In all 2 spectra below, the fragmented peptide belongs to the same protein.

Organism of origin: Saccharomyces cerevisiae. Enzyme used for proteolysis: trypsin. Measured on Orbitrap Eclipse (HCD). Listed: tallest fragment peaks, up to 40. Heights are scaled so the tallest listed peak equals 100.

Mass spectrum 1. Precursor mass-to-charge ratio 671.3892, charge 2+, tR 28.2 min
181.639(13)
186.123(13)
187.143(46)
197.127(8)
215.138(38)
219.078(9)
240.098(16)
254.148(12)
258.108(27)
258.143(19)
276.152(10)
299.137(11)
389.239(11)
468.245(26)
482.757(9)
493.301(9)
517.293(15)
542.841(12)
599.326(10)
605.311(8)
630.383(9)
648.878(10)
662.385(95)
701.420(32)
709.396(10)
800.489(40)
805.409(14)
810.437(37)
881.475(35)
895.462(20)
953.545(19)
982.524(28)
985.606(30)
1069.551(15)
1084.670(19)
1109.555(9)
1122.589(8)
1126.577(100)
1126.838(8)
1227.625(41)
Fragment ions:
276.152  y2
389.239  y3
517.293  y5
630.383  y6
701.420  y7
800.489  y8
985.606  y9
493.301  y9²⁺
1084.670  y10
542.841  y10²⁺
258.108  b2
953.545  b9
258.143  y2-H2O
240.098  b2-H2O
662.385  parent-H2O²⁺
Rank 1: EQVK(+57.02)VALGALEK (good)

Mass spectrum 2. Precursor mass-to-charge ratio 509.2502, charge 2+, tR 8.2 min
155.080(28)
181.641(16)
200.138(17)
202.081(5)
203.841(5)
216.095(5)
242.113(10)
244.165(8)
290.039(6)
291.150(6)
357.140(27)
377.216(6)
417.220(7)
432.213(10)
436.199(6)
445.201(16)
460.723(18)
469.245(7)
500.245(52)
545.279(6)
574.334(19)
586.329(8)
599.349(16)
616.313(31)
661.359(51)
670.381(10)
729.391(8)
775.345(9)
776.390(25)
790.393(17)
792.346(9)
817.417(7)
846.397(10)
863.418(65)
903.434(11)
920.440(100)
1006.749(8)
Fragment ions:
244.165  y2
574.334  y5
661.359  y6
776.390  y7
863.418  y8
432.213  y8²⁺
920.440  y9
460.723  y9²⁺
155.080  b2
242.113  b3
357.140  b4
436.199  b9²⁺
846.397  y8-NH3
500.245  parent-H2O²⁺
Rank 1: PGSDSSSRPK (firm)

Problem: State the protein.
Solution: Repressible alkaline phosphatase (PHO8, P11491).

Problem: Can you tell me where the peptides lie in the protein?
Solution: PGSDSSSRPK (15-24), EQVKVALGALEK (298-309).

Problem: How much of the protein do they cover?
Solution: They account for 22 of the protein's 566 residues (4%).